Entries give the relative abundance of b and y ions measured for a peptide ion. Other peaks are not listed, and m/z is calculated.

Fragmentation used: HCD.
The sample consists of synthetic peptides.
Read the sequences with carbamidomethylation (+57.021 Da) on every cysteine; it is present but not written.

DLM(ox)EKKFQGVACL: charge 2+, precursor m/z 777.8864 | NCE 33
132.102	500 y1
229.118	2600 b2
292.133	9999 y2
363.170	2199 y3
376.154	2199 b3
505.196	900 b4
518.760	300 b8^2+
519.260	400 y5
525.792	200 y9^2+
547.271	200 b9^2+
596.805	600 b10^2+
632.324	1000 b11^2+
633.291	300 b5
663.831	800 y11^2+
712.339	800 b12^2+
720.373	700 y12^2+
761.386	900 b6
794.387	200 y7
908.455	600 b7
922.482	800 y8
1036.513	500 b8
1050.576	500 y9
1093.535	200 b9
1179.619	500 y10
1192.603	700 b10
1263.640	800 b11
1326.654	200 y11

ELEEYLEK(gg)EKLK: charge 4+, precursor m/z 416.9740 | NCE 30
147.113	4399 y1
243.134	2600 b2
253.829	200 y5^3+
260.197	2199 y2
334.538	500 y7^3+
372.177	1800 b3
380.240	2800 y5^2+
388.292	1200 y3
388.892	900 y8^3+
444.761	7299 y6^2+
501.219	1300 b4
501.303	9999 y7^2+
517.334	2300 y4
582.835	2800 y8^2+
647.356	700 y9^2+
664.282	400 b5
711.877	300 y10^2+
759.472	1899 y5
888.515	1800 y6
1001.599	300 y7

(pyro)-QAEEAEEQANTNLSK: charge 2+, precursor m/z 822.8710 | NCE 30
147.113	4099 y1
183.076	2400 b2
234.145	6098 y2
312.119	9101 b3
347.229	1999 y3
441.162	9999 b4
512.199	8197 b5
562.320	2400 y5
641.241	3200 b6
676.362	7299 y6
747.400	7001 y7
875.458	5000 y8
969.380	1800 b9
1004.501	8598 y9
1133.543	7099 y10
1204.580	5600 y11

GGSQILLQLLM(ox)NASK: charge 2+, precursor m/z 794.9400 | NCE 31
147.113	5297 y1
202.082	1899 b3
234.145	2800 y2
305.182	1500 y3
330.141	4199 b4
419.225	2500 y4
443.225	5497 b5
556.309	3899 b6
566.260	4499 y5
669.393	1999 b7
679.344	5898 y6
792.428	4399 y7
920.487	5698 y8
1033.571	9999 y9
1146.655	9799 y10
1259.739	2400 y11

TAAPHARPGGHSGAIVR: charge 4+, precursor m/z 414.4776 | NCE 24
173.092	2700 b2
175.119	200 y1
244.129	600 b3
274.187	100 y2
351.849	100 b11^3+
380.860	200 b12^3+
387.271	200 y3
438.909	4299 y13^3+
458.309	300 y4
471.260	9999 y14^3+
475.762	300 y10^2+
494.939	7699 y15^3+
515.330	400 y5
518.618	2800 y16^3+
527.271	300 b11^2+
553.812	100 y11^2+
589.331	1300 y12^2+
602.362	500 y6
657.861	1200 y13^2+
706.387	300 y14^2+

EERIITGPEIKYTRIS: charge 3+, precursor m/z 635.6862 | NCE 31
106.050	400 y1
375.235	400 y3
384.224	2700 y6^2+
400.219	300 b7^2+
415.194	300 b3
440.766	2300 y7^2+
448.745	400 b8^2+
476.283	1899 y4
505.287	200 y8^2+
513.267	700 b9^2+
528.278	500 b4
553.814	1200 y9^2+
569.809	200 b10^2+
582.325	1000 y10^2+
632.848	800 y11^2+
633.856	200 b11^2+
639.346	9999 y5
641.362	1400 b5
689.390	300 y12^2+
715.388	500 b12^2+
742.409	900 b6
745.932	100 y13^2+
767.441	4599 y6
799.431	2900 b7
880.525	1400 y7
896.484	500 b8
1009.568	500 y8
1025.526	4599 b9
1106.620	100 y9
1138.610	1500 b10

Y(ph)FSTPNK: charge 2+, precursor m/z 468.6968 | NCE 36
147.113	900 y1
261.156	2300 y2
358.208	9999 y3
391.105	900 b2
459.256	1200 y4
478.137	400 b3
546.288	2600 y5
693.357	700 y6

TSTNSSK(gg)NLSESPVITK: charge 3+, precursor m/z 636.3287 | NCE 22
147.113	500 y1
189.087	1700 b2
248.160	600 y2
361.245	300 y3
430.740	500 y8^2+
467.715	400 b8^2+
487.282	500 y9^2+
491.210	300 b5
524.257	1800 b9^2+
557.366	1100 y5
567.773	700 b10^2+
632.294	400 b11^2+
644.398	2099 y6
665.372	400 y11^2+
675.810	300 b12^2+
708.888	900 y12^2+
752.404	1400 y13^2+
773.440	3601 y7
809.426	1999 y14^2+
820.380	500 b7
859.950	4599 y15^2+
860.472	9999 y8
903.466	600 y16^2+
934.422	700 b8
973.556	600 y9
1047.506	500 b9
1087.599	600 y10

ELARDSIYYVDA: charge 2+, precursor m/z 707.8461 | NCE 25
205.082	4199 y2
243.134	400 b2
304.150	2199 y3
467.214	1000 y4
470.272	200 b4
474.743	2400 b8^2+
556.275	4099 b9^2+
585.299	200 b5
605.809	700 b10^2+
630.277	600 y5
663.322	500 b11^2+
672.331	300 b6
785.415	3601 b7
948.479	9999 b8
1111.542	9198 b9
1172.558	200 y10
1210.610	3501 b10

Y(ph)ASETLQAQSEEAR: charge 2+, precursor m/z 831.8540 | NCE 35
175.119	3100 y1
246.156	3000 y2
315.074	2400 b2
375.199	1200 y3
402.106	2300 b3
504.241	800 y4
591.273	3701 y5
719.332	2800 y6
790.369	9999 y7
918.428	7997 y8
1031.512	5698 y9
1132.559	6000 y10
1261.602	1500 y11
1348.634	1200 y12